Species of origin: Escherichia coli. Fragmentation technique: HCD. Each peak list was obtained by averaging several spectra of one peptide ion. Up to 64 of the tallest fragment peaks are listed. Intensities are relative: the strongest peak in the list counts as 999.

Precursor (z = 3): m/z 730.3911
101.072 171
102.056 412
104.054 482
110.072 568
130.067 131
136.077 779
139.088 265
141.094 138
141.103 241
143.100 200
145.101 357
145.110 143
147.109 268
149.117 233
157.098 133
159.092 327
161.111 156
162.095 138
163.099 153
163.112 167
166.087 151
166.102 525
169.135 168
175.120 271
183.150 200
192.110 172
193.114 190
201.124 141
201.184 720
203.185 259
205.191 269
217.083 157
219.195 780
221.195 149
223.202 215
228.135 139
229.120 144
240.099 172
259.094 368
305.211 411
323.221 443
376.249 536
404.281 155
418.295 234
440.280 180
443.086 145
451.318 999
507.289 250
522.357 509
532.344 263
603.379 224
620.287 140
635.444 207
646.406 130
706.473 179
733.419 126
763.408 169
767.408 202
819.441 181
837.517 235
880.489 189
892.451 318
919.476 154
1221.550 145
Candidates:
  [+304.2054]-AGVAC[+57.0215]EMDTIMALAK[+304.2054]: 99%
Monoisotopic mass: 2188.1515 Da
Explained intensity: 30%
Cleavages seen: 10 of 14
From protein: dTDP-4-amino-4,6-dideoxygalactose transaminase (wecE, P27833)
Organism: Escherichia coli
Residues the ladder does not order: G2-V3, M7-I10
Labelled peaks:
- y1, 451.318
- b1, 376.249
- y2, 522.357
- imm M, 104.054
- imm E, 102.056
- whole tag, 305.211
- b6, 892.451
- b3, 532.344
- y5, 837.517
- b4, 603.379
- y3, 635.444
- y4, 706.473
- b5, 763.408
- b9-H2O, 1221.550
- internal GVA, 228.135